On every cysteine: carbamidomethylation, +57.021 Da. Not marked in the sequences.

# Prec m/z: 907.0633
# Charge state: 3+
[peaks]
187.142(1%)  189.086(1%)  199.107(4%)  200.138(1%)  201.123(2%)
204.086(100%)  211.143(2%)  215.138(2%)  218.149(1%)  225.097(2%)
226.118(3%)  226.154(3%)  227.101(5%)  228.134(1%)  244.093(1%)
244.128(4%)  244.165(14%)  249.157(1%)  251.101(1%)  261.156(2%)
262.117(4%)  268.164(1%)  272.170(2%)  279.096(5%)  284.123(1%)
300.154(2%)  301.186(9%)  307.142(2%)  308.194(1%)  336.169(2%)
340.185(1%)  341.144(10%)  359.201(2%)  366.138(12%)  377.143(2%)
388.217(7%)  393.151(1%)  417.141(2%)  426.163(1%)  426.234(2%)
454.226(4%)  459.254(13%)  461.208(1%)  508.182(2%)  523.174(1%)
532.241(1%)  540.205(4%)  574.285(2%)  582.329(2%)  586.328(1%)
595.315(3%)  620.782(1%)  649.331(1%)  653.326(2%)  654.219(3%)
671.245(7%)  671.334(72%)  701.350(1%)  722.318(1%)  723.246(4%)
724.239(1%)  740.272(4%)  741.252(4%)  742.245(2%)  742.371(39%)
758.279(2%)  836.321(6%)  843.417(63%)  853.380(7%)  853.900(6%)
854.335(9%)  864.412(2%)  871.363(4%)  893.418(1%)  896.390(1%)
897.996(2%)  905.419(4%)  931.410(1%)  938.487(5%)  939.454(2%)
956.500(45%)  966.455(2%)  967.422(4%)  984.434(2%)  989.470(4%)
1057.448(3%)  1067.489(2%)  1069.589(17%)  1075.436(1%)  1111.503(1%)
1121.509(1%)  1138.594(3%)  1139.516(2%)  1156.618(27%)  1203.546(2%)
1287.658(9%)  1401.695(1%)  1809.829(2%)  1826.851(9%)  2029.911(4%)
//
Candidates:
- YDFN(+892.32)MSLLTAPDASGPK (good)
Modified residues: an N-glycan of composition HexNAc2Hex3 on N4
Chemical formula: C115H179N21O52S
Calculated mass: 2718.1729 Da
Explained intensity: 81%
Bond coverage: 14 of 16
Observed mass: 2718.168 Da
Order not shown by the fragments: Y1-D2, P16-K17
Matched peaks: int(LT-CO) (187.142); int(SL) (201.123); ox HexNAc (204.086); int(LT) (215.138); y2-H2O (226.154); y2 (244.165); a2 (251.101); int(FN) (262.117); b2 (279.096); int(APD) (284.123); y3 (301.186); y7(2+) (336.169); ox HexHexNAc (366.138); int(DFN) (377.143); y4 (388.217); b3 (426.163); y5 (459.254); int(DFNM) (508.182); b4-NH3 (523.174); b4 (540.205); y6 (574.285); y7-H2O (653.326); b5-NH3 (654.219); b5 (671.245); y7 (671.334); y14(2+) (701.350); b6-H2O (740.272); b6-NH3 (741.252); y8 (742.371); b6 (758.279); y9 (843.417); b7-NH3 (854.335); b7 (871.363); y10-H2O (938.487); y10 (956.500); b8-NH3 (967.422); b8 (984.434); b9-H2O (1067.489); y11 (1069.589); y12-H2O (1138.594); b10-NH3 (1139.516); y12 (1156.618); y13 (1287.658); y14 (1401.695); Y0 (1826.851); Y1 (2029.911)

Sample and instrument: The study covers Aedes aegypti and Dengue virus. DENV2 virions grown in C6/36 cells, sucrose-gradient purified, incubated 1 h at 30 °C with or without salivary gland extract, re-purified, heat inactivated, precipitated, trypsin digested; LC-MS/MS on Orbitrap; Mascot/Scaffold search. Digestion enzyme: trypsin.